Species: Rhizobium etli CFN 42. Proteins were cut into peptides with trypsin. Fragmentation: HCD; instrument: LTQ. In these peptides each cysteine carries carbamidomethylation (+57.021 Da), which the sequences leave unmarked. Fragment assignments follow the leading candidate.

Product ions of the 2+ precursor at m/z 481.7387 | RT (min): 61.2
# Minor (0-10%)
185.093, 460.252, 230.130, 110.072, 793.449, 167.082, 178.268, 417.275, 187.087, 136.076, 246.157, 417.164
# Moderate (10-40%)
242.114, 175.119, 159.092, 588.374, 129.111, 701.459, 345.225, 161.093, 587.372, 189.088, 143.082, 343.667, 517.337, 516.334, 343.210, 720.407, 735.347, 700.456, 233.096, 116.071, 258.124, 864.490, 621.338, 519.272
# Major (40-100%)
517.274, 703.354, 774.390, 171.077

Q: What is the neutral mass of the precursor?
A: The calculation (m/z − 1.00728) × 2 returns 961.463 Da.

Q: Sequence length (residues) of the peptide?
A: 9 residues.

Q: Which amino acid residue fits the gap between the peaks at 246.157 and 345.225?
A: With a residue mass of 99.068, valine (V) matches the gap of 99.068.

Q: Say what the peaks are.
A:
y1 +R: 175.119
y2 +A: 246.157
y3 +V: 345.225
y4 +D: 460.252
y5 +G: 517.274
y6 +W: 703.354
y7 +A: 774.390
b2 +ST: 189.088
y6-NH3++: 343.667
b2-H2O: 171.077
b3-H2O: 242.114
a2: 161.093
internal AW-CO: 230.130
internal AW: 258.124
immonium W: 159.092

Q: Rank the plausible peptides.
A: STAWGDVAR 99%

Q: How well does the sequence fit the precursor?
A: Theoretical m/z = 481.7381, thus error = +1.1 ppm.

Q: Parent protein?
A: histidine kinase (ntrY, Q2K8U9), residues 504 to 512.